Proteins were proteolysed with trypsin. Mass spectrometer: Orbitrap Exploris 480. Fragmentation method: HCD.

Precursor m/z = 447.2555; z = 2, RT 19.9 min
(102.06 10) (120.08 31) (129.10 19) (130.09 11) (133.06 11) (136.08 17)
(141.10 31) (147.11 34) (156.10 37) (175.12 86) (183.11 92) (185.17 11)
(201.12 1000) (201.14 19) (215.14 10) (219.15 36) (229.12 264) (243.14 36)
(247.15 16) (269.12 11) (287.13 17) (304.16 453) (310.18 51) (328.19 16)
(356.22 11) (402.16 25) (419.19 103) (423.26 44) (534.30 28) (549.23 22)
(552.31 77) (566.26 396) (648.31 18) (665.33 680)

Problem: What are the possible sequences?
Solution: EVIELYK, 98%

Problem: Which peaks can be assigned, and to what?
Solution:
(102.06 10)[a1] (120.08 31)[?] (129.10 19)[y1-H2O] (130.09 11)[y1-NH3] (133.06 11)[?] (136.08 17)[imm Y]
(141.10 31)[?] (147.11 34)[y1] (156.10 37)[?] (175.12 86)[?] (183.11 92)[?] (185.17 11)[?]
(201.12 1000)[a2] (201.14 19)[?] (215.14 10)[internal-IE-CO] (219.15 36)[?] (229.12 264)[b2] (243.14 36)[internal-IE]
(247.15 16)[?] (269.12 11)[?] (287.13 17)[?] (304.16 453)[?] (310.18 51)[y2] (328.19 16)[?]
(356.22 11)[internal-IEL] (402.16 25)[?] (419.19 103)[?] (423.26 44)[y3] (534.30 28)[y4-H2O] (549.23 22)[?]
(552.31 77)[y4] (566.26 396)[?] (648.31 18)[?] (665.33 680)[?]
Likely co-fragmented peptide: DIVFDER [z=2] - 175.12 y1 | 304.16 y2 | 328.19 b3 | 419.19 y3 | 566.26 y4 | 665.33 y5